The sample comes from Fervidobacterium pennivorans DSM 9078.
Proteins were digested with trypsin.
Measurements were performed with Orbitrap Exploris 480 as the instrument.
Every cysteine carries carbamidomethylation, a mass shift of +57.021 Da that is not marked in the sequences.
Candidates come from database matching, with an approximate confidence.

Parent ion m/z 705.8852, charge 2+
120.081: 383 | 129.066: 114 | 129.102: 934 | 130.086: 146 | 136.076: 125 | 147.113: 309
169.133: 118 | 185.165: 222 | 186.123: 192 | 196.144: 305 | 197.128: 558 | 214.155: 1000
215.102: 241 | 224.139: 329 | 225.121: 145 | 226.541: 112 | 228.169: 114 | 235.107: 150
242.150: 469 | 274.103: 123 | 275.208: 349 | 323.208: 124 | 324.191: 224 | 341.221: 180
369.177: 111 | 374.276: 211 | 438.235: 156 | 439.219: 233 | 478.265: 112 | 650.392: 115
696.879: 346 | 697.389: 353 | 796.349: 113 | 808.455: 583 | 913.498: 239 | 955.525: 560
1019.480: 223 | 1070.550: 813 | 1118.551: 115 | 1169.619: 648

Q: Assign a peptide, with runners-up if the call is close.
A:
- QLVDFGTFEVKK, probability 0.99

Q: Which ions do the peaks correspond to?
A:
- 147.11: y1
- 275.21: y2
- 374.28: y3
- 650.39: y5
- 808.46: y7
- 955.53: y8
- 478.27: y8++
- 1070.55: y9
- 1169.62: y10
- 242.15: b2
- 341.22: b3
- 129.10: y1-H2O
- 130.09: y1-NH3
- 224.14: b2-H2O
- 225.12: b2-NH3
- 323.21: b3-H2O
- 324.19: b3-NH3
- 438.24: b4-H2O
- 439.22: b4-NH3
- 1019.48: b9-H2O
- 1118.55: b10-H2O
- 214.16: a2
- 696.88: p-H2O++
- 215.10: int(VD)
- 228.17: int(VK)
- 120.08: F immonium

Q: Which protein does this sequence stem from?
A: Bacterial nucleoid DNA-binding protein (Ferpe_0009, H9U9H9), residues 43 to 54.